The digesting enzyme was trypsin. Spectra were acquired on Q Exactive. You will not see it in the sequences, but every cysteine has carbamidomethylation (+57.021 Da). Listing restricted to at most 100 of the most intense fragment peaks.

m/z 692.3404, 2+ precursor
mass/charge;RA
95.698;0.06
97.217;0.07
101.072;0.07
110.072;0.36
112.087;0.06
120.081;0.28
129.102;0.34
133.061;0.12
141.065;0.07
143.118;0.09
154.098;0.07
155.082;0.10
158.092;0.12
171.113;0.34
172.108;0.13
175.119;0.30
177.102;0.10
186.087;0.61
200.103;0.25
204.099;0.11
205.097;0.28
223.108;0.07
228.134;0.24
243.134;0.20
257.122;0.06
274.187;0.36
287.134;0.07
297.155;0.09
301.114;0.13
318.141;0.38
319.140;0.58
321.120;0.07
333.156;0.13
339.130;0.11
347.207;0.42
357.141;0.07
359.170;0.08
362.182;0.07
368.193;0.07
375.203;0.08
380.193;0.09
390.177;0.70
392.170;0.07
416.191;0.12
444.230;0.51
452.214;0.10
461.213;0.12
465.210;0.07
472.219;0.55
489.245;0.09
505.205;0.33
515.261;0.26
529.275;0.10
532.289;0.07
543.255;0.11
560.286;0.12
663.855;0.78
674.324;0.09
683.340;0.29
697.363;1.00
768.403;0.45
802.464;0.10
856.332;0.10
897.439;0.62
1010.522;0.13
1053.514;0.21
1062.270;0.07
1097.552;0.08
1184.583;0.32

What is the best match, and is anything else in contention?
{"QASSLEAPAPGAER": "90%"}

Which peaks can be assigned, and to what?
- y7+, 697.36
- y9+, 897.44
- y8+, 768.40
- y12+, 1184.58
- y1+, 175.12
- prec-H2O++, 683.34
- b2+, 200.10
- a2+, 172.11
- y10+, 1010.52
- y1-NH3+, 158.09
- y5+, 529.28
- internal-APGA, 297.16
- y3+, 375.20
- y11+, 1097.55
- b4-NH3+, 357.14
- a1+, 101.07
- b3+, 287.13
- Imm-R-NH3, 112.09

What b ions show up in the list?
b2 and b3.